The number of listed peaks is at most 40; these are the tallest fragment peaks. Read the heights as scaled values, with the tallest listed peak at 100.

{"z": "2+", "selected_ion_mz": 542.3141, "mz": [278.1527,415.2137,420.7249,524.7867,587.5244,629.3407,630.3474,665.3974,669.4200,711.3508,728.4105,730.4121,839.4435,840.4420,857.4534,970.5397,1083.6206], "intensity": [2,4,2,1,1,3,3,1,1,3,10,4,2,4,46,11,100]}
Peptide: LLEVK[hydroxyisobutyryl]HMK
P(correct): 90%
Other possibilities: n/a
PTMs: hydroxyisobutyrylation on K5
Molecular formula: C49H86N12O13S
Calculated mass: 1082.6158 Da
Mass error: -2.0 ppm
Share of listed intensity explained: 91%
Bonds covered: 6 of 7
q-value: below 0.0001
Protein match: Lysosomal Pro-X carboxypeptidase (Prcp, Q7TMR0)
Protein positions: 473-480
Organism: Mus musculus
Neutral mass: 1082.614 Da
Order not shown by the fragments: M7-K8
Fragment ions: y2+ (278.15); y3+ (415.21); y6-NH3++ (420.72); y4+ (629.34); b5+ (669.42); y5+ (728.41); y6-H2O+ (839.44); y6+ (857.45); y7+ (970.54); precursor+ (1083.62)

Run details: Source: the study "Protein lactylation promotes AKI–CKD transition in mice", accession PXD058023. The sample was sourced from Mus musculus. Sample conditions: material: kidney. Digestion protease: trypsin. Acquisition instrument: timsTOF Pro. Charge deconvolution was applied to those fragments whose charge was readable.